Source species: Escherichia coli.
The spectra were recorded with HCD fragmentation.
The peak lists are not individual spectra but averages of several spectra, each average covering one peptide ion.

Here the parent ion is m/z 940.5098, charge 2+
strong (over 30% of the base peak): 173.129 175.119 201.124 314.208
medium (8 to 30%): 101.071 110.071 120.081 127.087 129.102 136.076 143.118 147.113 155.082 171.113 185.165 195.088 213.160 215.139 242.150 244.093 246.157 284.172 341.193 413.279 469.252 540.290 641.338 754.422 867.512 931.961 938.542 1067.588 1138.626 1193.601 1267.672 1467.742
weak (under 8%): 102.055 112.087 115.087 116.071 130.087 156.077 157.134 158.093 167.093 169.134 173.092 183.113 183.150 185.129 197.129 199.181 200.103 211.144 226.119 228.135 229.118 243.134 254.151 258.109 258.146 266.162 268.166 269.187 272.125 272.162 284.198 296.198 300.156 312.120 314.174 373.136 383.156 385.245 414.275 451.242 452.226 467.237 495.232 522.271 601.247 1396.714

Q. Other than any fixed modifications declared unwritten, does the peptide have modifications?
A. No.

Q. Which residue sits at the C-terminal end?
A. Lysine (K).

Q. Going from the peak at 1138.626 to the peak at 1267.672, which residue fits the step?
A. It works out to 129.046, which fits glutamate (E) (residue mass 129.043).

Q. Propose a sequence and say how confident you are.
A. SLLVAEEAEAILTAQGHK, 99%

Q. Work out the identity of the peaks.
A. [(101.071, "Q immonium"), (102.055, "E immonium"), (110.071, "H immonium"), (129.102, "y1-H2O"), (130.087, "y1-NH3"), (143.118, "internal-VA-CO"), (147.113, "y1"), (155.082, "internal-TA-H2O"), (157.134, "internal-AI-CO"), (167.093, "internal-GH-CO"), (171.113, "internal-VA"), (173.092, "internal-TA"), (173.129, "a2"), (183.113, "b2-H2O"), (185.129, "internal-AI"), (185.165, "internal-LV-CO"), (195.088, "internal-GH"), (197.129, "internal-LT-H2O"), (200.103, "internal-AQ"), (201.124, "b2"), (213.160, "internal-LV"), (215.139, "internal-LT"), (266.162, "y2-H2O"), (272.125, "internal-AEA"), (284.172, "y2"), (284.198, "internal-LVA"), (296.198, "b3-H2O"), (300.156, "internal-VAE"), (314.174, "internal-EAI"), (314.208, "b3"), (341.193, "y3"), (413.279, "b4"), (414.275, "b4 M+1"), (451.242, "y4-H2O"), (452.226, "y4-NH3"), (469.252, "y4"), (540.290, "y5"), (641.338, "y6"), (754.422, "y7"), (867.512, "y8"), (938.542, "y9"), (1067.588, "y10"), (1138.626, "y11"), (1267.672, "y12"), (1396.714, "y13"), (1467.742, "y14")]

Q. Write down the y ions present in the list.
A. y1, y2, y3, y4, y5, y6, y7, y8, y9, y10, y11, y12, y13 and y14.

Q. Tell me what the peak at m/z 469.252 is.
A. The ion y4 accounts for m/z 469.252: the last 4 residues (QGHK), charge 1+.